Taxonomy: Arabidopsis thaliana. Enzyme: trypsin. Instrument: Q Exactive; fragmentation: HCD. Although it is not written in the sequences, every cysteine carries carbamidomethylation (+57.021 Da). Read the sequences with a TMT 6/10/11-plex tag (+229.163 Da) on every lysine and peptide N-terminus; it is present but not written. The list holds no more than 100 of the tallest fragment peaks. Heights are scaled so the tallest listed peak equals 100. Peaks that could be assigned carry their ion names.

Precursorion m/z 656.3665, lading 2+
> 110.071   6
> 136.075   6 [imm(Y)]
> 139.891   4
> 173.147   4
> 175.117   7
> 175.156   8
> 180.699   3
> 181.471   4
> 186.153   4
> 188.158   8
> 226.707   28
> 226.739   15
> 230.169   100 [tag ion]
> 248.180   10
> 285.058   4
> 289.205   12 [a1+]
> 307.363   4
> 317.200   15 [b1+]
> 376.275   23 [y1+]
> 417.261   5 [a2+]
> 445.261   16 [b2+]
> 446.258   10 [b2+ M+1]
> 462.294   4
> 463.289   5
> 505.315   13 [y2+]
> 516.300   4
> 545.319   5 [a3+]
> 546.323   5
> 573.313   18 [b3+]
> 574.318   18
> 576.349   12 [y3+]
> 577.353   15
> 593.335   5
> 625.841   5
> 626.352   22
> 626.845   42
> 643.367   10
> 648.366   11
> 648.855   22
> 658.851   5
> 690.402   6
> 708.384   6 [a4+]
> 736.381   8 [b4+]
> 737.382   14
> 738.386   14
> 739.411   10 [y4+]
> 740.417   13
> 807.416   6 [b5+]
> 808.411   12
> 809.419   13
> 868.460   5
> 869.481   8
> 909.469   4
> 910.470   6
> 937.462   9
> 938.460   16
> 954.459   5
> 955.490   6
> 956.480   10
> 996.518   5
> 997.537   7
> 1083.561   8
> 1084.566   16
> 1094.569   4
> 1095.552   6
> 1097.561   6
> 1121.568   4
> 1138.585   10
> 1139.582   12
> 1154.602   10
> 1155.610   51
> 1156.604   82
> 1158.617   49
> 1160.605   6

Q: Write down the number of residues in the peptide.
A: Peptide length = 7 residues.

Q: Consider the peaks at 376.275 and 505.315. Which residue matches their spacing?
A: The difference is 129.040, which corresponds to glutamate (E), residue mass 129.043.

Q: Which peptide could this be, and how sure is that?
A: SQQYAEK
Assignment confidence: almost certain

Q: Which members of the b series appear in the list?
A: b1, b2, b3, b4 and b5.

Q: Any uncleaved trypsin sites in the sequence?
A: No missed cleavages.